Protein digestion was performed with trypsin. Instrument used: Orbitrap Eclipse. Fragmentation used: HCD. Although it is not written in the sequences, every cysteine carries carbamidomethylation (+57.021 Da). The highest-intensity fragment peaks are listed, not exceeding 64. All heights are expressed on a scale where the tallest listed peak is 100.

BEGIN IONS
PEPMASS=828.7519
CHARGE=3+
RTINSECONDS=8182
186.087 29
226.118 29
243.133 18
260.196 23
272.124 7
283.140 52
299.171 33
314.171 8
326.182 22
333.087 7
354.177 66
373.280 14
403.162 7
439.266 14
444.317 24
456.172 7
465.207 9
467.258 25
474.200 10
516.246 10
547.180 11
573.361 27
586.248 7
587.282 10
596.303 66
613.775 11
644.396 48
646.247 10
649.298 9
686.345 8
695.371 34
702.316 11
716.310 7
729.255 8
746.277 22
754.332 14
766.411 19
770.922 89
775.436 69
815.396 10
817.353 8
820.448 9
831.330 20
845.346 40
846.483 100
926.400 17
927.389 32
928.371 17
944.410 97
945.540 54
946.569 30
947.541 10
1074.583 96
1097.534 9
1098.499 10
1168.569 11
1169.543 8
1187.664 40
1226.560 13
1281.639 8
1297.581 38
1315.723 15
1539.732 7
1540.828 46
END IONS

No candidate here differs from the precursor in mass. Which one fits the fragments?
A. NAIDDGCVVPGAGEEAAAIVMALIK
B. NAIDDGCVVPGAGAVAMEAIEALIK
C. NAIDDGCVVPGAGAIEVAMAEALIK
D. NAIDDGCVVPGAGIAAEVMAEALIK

C; NAIDDGCVVPGAGAIEVAMAEALIK.

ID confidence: very high
Peak identities:
* 186.087 = b2
* 226.118 = int. PGA
* 243.133 = int. IE
* 260.196 = y2
* 272.124 = int. AEA
* 283.140 = int. PGAG
* 299.171 = b3
* 314.171 = int. AIE
* 333.087 = int. DGC
* 354.177 = int. PGAGA
* 373.280 = y3
* 403.162 = int. AMAE
* 444.317 = y4
* 467.258 = int. PGAGAI
* 573.361 = y5
* 586.248 = b6
* 644.396 = y6
* 729.255 = b7-NH3
* 746.277 = b7
* 770.922 = y16 2+
* 775.436 = y7
* 817.353 = a8
* 820.448 = y17 2+
* 845.346 = b8
* 846.483 = y8
* 926.400 = b9-H2O
* 927.389 = b9-NH3
* 944.410 = b9
* 945.540 = y9
* 1074.583 = y10
* 1098.499 = b11
* 1187.664 = y11
* 1226.560 = b13
* 1297.581 = b14
* 1315.723 = y13
* 1540.828 = y16